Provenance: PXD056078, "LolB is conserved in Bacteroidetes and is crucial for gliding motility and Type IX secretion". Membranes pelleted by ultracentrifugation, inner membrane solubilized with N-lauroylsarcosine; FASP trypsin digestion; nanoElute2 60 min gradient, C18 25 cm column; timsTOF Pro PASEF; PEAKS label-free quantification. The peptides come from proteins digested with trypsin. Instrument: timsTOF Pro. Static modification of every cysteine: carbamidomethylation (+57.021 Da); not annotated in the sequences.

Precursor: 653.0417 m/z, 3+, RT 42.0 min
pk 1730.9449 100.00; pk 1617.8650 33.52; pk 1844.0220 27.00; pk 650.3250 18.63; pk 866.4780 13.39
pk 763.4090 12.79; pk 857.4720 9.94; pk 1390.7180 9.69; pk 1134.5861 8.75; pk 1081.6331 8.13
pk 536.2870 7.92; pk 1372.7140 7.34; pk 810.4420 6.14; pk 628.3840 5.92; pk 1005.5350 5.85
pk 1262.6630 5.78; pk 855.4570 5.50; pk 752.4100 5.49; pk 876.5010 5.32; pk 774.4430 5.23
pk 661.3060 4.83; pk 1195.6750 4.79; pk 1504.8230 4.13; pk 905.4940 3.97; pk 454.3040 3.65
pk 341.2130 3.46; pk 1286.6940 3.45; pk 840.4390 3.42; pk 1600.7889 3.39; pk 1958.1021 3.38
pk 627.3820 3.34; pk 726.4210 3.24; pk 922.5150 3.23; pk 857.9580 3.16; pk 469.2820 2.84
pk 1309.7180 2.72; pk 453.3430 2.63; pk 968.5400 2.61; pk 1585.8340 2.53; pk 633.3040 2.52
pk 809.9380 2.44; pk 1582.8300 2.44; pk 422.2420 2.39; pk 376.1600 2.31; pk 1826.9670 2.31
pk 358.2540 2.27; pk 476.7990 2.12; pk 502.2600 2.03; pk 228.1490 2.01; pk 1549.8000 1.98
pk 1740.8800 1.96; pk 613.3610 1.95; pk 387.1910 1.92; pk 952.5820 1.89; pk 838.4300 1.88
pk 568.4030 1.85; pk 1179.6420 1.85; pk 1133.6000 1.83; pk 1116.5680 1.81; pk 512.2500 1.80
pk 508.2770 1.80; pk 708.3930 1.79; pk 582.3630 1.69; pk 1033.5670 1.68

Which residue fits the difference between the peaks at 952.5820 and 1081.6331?
The gap equals 129.0511 and corresponds to glutamate (E), which has a residue mass of 129.0426.

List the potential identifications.
IILNLQKEELLNNFQK
Confidence: 99%
Not ruled out: none in contention

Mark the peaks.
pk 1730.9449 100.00 [y14]; pk 1617.8650 33.52 [y13]; pk 1844.0220 27.00 [y15]; pk 650.3250 18.63 [y5]; pk 866.4780 13.39 [n/a]
pk 763.4090 12.79 [y6]; pk 857.4720 9.94 [y14-NH3++]; pk 1390.7180 9.69 [y11]; pk 1134.5861 8.75 [y9]; pk 1081.6331 8.13 [b9]
pk 536.2870 7.92 [y4]; pk 1372.7140 7.34 [y11-H2O]; pk 810.4420 6.14 [n/a]; pk 628.3840 5.92 [n/a]; pk 1005.5350 5.85 [y8]
pk 1262.6630 5.78 [y10]; pk 855.4570 5.50 [n/a]; pk 752.4100 5.49 [y12++]; pk 876.5010 5.32 [y7]; pk 774.4430 5.23 [n/a]
pk 661.3060 4.83 [n/a]; pk 1195.6750 4.79 [n/a]; pk 1504.8230 4.13 [n/a]; pk 905.4940 3.97 [n/a]; pk 454.3040 3.65 [b4]
pk 341.2130 3.46 [n/a]; pk 1286.6940 3.45 [n/a]; pk 840.4390 3.42 [n/a]; pk 1600.7889 3.39 [n/a]; pk 1958.1021 3.38 [n/a]
pk 627.3820 3.34 [n/a]; pk 726.4210 3.24 [n/a]; pk 922.5150 3.23 [y15++]; pk 857.9580 3.16 [n/a]; pk 469.2820 2.84 [n/a]
pk 1309.7180 2.72 [n/a]; pk 453.3430 2.63 [n/a]; pk 968.5400 2.61 [n/a]; pk 1585.8340 2.53 [n/a]; pk 633.3040 2.52 [y5-NH3]
pk 809.9380 2.44 [n/a]; pk 1582.8300 2.44 [n/a]; pk 422.2420 2.39 [y3]; pk 376.1600 2.31 [internal NNF]; pk 1826.9670 2.31 [y15-NH3]
pk 358.2540 2.27 [n/a]; pk 476.7990 2.12 [b8++]; pk 502.2600 2.03 [n/a]; pk 228.1490 2.01 [n/a]; pk 1549.8000 1.98 [n/a]
pk 1740.8800 1.96 [n/a]; pk 613.3610 1.95 [n/a]; pk 387.1910 1.92 [n/a]; pk 952.5820 1.89 [b8]; pk 838.4300 1.88 [n/a]
pk 568.4030 1.85 [n/a]; pk 1179.6420 1.85 [n/a]; pk 1133.6000 1.83 [n/a]; pk 1116.5680 1.81 [y9-H2O]; pk 512.2500 1.80 [n/a]
pk 508.2770 1.80 [n/a]; pk 708.3930 1.79 [n/a]; pk 582.3630 1.69 [n/a]; pk 1033.5670 1.68 [n/a]

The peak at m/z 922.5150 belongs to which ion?
m/z 922.5150 = y15++; the last 15 residues (ILNLQKEELLNNFQK), charge 2+.

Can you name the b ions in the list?
b4, b8 and b9.

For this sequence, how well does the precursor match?
Error in ppm: -0.6 (calculated m/z 653.0421).